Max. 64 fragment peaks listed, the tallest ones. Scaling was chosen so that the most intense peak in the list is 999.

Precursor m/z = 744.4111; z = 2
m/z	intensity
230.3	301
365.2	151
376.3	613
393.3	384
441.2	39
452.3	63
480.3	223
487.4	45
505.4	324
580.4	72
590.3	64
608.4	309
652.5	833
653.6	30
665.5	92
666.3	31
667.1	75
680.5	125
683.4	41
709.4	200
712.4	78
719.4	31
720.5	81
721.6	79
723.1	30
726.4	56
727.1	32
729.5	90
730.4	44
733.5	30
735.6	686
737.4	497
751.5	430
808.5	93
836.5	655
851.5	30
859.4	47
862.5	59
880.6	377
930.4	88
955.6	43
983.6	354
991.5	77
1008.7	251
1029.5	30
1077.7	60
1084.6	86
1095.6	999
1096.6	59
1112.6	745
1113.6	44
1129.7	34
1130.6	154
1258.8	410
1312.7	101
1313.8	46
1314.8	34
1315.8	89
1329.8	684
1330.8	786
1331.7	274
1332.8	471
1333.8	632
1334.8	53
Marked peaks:
376.3	y1+ +K(tmt)
505.4	y2+ +E
652.5	y3+ +F
751.5	y4+ +V
880.6	y5+ +E
1008.7	y6+ +Q
1095.6	y7+ +S
393.3	b1+ +(tmt)-Y
480.3	b2+ +S
608.4	b3+ +Q
737.4	b4+ +E
836.5	b5+ +V
983.6	b6+ +F
1112.6	b7+ +E
487.4	y2-H2O+
733.5	y4-H2O+
862.5	y5-H2O+
991.5	y6-NH3+
1077.7	y7-H2O+
590.3	b3-H2O+
719.4	b4-H2O+
720.5	b4-NH3+
365.2	a1+
452.3	a2+
580.4	a3+
709.4	a4+
808.5	a5+
955.6	a6+
1084.6	a7+
735.6	parent-H2O++
653.6	y3+ isotope
1096.6	y7+ isotope
1113.6	b7+ isotope
Peptide: (tmt)-YSQEVFEK(tmt), probability 0.99
Mass error: +0.2 ppm | Share of listed intensity explained: 64% | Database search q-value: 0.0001 | Taxon: Homo sapiens

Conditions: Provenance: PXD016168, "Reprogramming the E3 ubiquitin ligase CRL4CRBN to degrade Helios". The biological material was derived from Homo sapiens. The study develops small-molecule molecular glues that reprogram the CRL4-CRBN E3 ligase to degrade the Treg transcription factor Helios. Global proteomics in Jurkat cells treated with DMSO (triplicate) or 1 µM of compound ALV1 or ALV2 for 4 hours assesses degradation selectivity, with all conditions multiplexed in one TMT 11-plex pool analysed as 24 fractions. The sample: run type: fraction series; strain: Jurkat; material: cells; health: T-cell acute lymphoblastic leukemia cell line; time: 4 hours; tmt channels: vehicle (DMSO) x3, ALV1 1 µM, ALV2 1 µM; fraction: 14. Digestion was done with trypsin. Mass spectrometer: Orbitrap Fusion Lumos. Fragmentation method: CID. Low-resolution MS/MS; allow 0.5 m/z on fragment masses.